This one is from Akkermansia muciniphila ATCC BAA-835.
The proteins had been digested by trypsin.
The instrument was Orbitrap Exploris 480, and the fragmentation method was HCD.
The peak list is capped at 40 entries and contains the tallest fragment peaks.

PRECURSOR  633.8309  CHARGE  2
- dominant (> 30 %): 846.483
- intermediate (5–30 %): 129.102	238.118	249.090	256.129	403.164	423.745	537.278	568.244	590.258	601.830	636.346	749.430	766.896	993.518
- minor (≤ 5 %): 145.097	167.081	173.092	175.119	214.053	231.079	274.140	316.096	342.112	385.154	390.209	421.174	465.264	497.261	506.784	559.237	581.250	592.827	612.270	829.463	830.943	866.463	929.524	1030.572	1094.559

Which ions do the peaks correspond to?
y(1) +R = 175.119; y(3) +QS = 390.209; y(4) +F = 537.278; y(5) +V = 636.346; y(6) +L = 749.430; y(7) +P = 846.483; y(7)^2+ = 423.745; y(8) +M(ox) = 993.518; y(8)^2+ = 497.261; y(9) +T = 1094.559; b(2) +AT = 173.092; b(3) +T = 274.140; b(4) +M(ox) = 421.174; y(7)-NH3 = 829.463; y(8)-CH4SO = 929.524; y(8)-CH4SO^2+ = 465.264; y(9)-CH4SO = 1030.572; b(3)-H2O = 256.129; b(4)-H2O = 403.164; a(2) = 145.097; prec-CH4SO^2+ = 601.830; int. TM(ox)-H2O = 231.079; int. TM(ox) = 249.090

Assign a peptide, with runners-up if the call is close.
#1 ATTM(ox)PLVFQSR: 99%

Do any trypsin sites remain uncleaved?
None present.

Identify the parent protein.
Phosphoenolpyruvate carboxykinase [GTP] (pckG, B2URF0), residues 426 to 436.